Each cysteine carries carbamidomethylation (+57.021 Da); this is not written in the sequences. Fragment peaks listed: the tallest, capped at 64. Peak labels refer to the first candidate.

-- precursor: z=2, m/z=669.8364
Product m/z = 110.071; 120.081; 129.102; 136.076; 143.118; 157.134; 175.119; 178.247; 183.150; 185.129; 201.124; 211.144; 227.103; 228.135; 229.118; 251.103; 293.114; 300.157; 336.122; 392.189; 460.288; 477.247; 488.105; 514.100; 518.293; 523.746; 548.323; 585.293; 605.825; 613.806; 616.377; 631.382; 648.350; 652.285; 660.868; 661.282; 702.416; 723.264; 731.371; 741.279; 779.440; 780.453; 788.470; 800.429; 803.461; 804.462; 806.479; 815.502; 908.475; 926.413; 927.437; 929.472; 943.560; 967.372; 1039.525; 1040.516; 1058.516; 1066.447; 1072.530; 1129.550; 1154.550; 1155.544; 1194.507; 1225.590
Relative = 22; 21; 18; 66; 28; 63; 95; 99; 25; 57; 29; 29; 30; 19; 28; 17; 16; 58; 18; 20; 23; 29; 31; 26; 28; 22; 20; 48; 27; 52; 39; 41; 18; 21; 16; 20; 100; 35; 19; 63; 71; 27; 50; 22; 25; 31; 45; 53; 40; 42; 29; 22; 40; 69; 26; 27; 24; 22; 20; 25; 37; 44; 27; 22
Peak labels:
y1: 175.119
y7: 779.440
imm. Y: 136.076
a2: 157.134
b3: 300.157
b2: 185.129
y10 13C: 1155.544
y6: 616.377
y10: 1154.550
y9: 1039.525
y4: 460.288
y11: 1225.590
Possible peptides:
1. LADMEYGVLTAR (fairly confident, 90%)
Formula: C58H95N15O19S | Precursor mass error: -5.0 ppm | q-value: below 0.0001 | Neutral mass: 1337.658 Da
Probable second peptide in the scan: HENDTGSPEVQIAILTER, charge 3, m/z 670.34; its peaks: y4 518.293, y5 631.382, y6 702.416, b7 741.279, y7 815.502, y8 943.560, b9 967.372, b10 1066.447, b11 1194.507

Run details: The specimen is from Moorella thermoacetica ATCC 39073. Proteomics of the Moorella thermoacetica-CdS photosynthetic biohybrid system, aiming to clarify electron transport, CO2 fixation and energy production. Proteins were subjected to digestion with trypsin. Fragmentation was carried out by HCD, with Orbitrap Fusion Lumos as the instrument.